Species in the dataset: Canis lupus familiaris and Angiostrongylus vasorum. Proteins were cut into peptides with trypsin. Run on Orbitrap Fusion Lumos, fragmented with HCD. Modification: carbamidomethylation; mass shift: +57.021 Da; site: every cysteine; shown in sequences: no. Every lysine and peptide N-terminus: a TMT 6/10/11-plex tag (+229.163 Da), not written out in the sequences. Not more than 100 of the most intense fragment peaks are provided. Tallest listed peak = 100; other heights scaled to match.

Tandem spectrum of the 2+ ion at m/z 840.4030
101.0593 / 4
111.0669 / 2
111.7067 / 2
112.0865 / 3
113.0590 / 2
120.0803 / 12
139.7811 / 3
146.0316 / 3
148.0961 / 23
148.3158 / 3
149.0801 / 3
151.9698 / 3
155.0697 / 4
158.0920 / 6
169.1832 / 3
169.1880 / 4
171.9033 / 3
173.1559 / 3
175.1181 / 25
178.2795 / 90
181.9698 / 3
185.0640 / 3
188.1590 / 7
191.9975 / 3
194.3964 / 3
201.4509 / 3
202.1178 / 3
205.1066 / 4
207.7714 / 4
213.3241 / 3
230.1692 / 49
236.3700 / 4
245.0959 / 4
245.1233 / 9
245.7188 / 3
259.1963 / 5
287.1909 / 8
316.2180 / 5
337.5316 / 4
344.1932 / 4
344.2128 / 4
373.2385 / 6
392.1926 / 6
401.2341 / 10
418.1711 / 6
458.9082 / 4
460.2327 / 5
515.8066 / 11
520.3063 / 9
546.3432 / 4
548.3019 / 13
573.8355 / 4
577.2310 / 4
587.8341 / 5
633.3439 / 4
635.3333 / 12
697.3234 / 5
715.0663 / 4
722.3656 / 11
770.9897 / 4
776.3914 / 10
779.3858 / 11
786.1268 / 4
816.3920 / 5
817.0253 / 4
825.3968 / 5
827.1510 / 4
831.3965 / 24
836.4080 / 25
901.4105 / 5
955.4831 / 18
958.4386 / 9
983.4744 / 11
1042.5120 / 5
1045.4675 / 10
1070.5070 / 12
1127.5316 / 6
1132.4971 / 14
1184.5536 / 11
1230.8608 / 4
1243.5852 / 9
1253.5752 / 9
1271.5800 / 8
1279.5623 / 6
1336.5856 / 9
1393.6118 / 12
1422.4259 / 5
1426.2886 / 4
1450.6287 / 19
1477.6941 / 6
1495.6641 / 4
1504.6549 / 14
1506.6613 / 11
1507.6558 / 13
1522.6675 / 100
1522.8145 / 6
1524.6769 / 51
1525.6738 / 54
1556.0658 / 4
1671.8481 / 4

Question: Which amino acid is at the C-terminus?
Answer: Arginine (R)

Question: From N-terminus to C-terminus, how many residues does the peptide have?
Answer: Its length is 16 residues.

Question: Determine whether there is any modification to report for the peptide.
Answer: No, none to report.

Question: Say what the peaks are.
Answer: 175.1181 = y1+; 697.3234 = y7+; 901.4105 = y9+; 958.4386 = y10+; 1045.4675 = y11+; 1132.4971 = y12+; 1279.5623 = y13+; 1336.5856 = y14+; 1393.6118 = y15+; 287.1909 = b1+; 344.2128 = b2+; 401.2341 = b3+; 548.3019 = b4+; 635.3333 = b5+; 722.3656 = b6+; 779.3858 = b7+; 836.4080 = b8+; 983.4744 = b9+; 1070.5070 = b10+; 1127.5316 = b11+; 1184.5536 = b12+; 1271.5800 = b13+; 158.0920 = y1-NH3+; 245.1233 = y2-NH3+; 392.1926 = y3-NH3+; 1253.5752 = b13-H2O+; 259.1963 = a1+; 316.2180 = a2+; 373.2385 = a3+; 520.3063 = a4+; 955.4831 = a9+; 1042.5120 = a10+; 1243.5852 = a13+; 831.3965 = p-H2O++; 112.0865 = imm R-NH3; 120.0803 = imm F; 230.1692 = tag ion

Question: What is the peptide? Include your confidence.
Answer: GGGFSSGGFSGGSFSR 99%

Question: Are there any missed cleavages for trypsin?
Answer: No site was missed.